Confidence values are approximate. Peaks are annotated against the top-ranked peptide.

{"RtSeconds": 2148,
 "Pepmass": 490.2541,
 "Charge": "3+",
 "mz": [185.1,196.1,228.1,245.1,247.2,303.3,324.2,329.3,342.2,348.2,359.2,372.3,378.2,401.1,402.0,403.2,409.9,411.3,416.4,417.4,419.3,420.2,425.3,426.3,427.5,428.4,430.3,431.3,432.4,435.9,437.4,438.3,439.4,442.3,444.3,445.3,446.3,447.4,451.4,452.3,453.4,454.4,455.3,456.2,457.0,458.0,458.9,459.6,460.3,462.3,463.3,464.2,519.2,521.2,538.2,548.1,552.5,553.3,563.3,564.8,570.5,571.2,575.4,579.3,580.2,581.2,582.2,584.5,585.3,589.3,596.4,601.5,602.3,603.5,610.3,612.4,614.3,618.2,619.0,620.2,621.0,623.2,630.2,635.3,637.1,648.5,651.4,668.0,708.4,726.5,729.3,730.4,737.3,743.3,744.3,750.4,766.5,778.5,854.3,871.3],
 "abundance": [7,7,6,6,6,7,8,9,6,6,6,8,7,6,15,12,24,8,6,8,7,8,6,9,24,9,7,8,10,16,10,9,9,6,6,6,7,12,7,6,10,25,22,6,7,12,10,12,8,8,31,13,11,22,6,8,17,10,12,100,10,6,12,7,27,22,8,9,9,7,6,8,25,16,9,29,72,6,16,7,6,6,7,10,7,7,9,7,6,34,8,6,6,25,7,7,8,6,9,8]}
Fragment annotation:
  420.2 y3+
  580.2 y4+
  743.3 y5+
  521.2 y8++
  564.8 y9++
  614.3 y10++
  726.5 b7+
  744.3 y5+ M+1
What it could be:
1. QIVSAVQYC(cam)HQK(+8) (prob. 0.99)
Modifications: carbamidomethylation on C9 and a heavy SILAC label on K12; Chemical formula: C57[13C]6H101N17[15N]2O19S; Mass error: +1.4 ppm; Share of listed intensity explained: 25%

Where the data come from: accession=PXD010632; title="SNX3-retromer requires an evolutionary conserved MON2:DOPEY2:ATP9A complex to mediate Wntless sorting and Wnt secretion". Organism(s): Homo sapiens. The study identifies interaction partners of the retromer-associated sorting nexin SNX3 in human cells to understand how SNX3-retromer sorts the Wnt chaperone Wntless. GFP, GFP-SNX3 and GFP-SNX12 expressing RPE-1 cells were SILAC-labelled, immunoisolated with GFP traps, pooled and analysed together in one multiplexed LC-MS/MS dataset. Recorded for this sample: strain: RPE-1; material: cell lysate; extract: GFP nanotrap immunoprecipitation; silac channels: GFP (light), GFP-SNX3 (medium), GFP-SNX12 (heavy). For digestion, trypsin was used. Instrument and fragmentation method: LTQ Orbitrap Velos, CID. Fragments were measured at unit resolution, so match them within 0.5 m/z.